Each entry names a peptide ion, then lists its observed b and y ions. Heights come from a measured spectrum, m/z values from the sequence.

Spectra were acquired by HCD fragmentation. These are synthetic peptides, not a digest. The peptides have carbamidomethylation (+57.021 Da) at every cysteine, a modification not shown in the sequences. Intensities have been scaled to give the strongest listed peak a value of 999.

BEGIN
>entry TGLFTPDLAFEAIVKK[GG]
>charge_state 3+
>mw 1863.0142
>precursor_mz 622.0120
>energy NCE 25
131.081/30 "y(1)++"
159.076/140 "b(2)"
261.156/180 "y(1)"
272.160/400 "b(3)"
301.205/30 "y(4)++"
336.724/40 "y(5)++"
389.251/280 "y(2)"
401.245/20 "y(6)++"
419.229/130 "b(4)"
474.779/190 "y(7)++"
488.319/470 "y(3)"
510.298/30 "y(8)++"
520.277/170 "b(5)"
601.403/410 "y(4)"
617.329/10 "b(6)"
672.440/649 "y(5)"
672.880/999 "y(11)++"
723.404/549 "y(12)++"
732.356/90 "b(7)"
796.938/470 "y(13)++"
801.483/370 "y(6)"
845.440/140 "b(8)"
853.480/90 "y(14)++"
881.991/50 "y(15)++"
916.477/290 "b(9)"
948.551/270 "y(7)"
1019.588/100 "y(8)"
1063.546/70 "b(10)"
1132.672/20 "y(9)"
1192.589/50 "b(11)"
1263.626/60 "b(12)"
1344.752/50 "y(11)"
1376.710/10 "b(13)"
END

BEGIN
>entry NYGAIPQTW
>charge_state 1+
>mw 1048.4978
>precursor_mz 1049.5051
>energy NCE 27
278.114/50 "b(2)"
306.145/60 "y(2)"
335.135/90 "b(3)"
406.172/280 "b(4)"
434.203/20 "y(3)"
519.256/70 "b(5)"
531.256/999 "y(4)"
644.340/50 "y(5)"
744.367/10 "b(7)"
845.415/10 "b(8)"
END

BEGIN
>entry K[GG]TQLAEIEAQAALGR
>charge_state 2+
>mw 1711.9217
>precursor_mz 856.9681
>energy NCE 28
175.119/40 "y(1)"
232.140/190 "y(2)"
344.193/210 "b(2)"
345.224/80 "y(3)"
416.262/120 "y(4)"
472.251/240 "b(3)"
487.299/170 "y(5)"
585.336/310 "b(4)"
615.357/140 "y(6)"
656.373/310 "b(5)"
686.394/310 "y(7)"
785.415/170 "b(6)"
815.437/470 "y(8)"
898.499/140 "b(7)"
928.521/480 "y(9)"
1027.542/80 "b(8)"
1057.564/709 "y(10)"
1098.579/50 "b(9)"
1128.601/999 "y(11)"
1241.685/529 "y(12)"
1368.712/70 "b(12)"
1369.743/509 "y(13)"
1470.791/130 "y(14)"
END

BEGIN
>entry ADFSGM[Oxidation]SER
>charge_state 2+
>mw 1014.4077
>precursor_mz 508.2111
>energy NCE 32
175.119/140 "y(1)"
187.071/260 "b(2)"
269.618/20 "y(4)++"
298.129/10 "y(5)++"
304.162/40 "y(2)"
334.140/70 "b(3)"
341.645/30 "y(6)++"
391.194/130 "y(3)"
415.179/190 "y(7)++"
421.172/10 "b(4)"
538.229/80 "y(4)"
595.250/739 "y(5)"
682.282/999 "y(6)"
829.351/310 "y(7)"
944.378/70 "y(8)"
END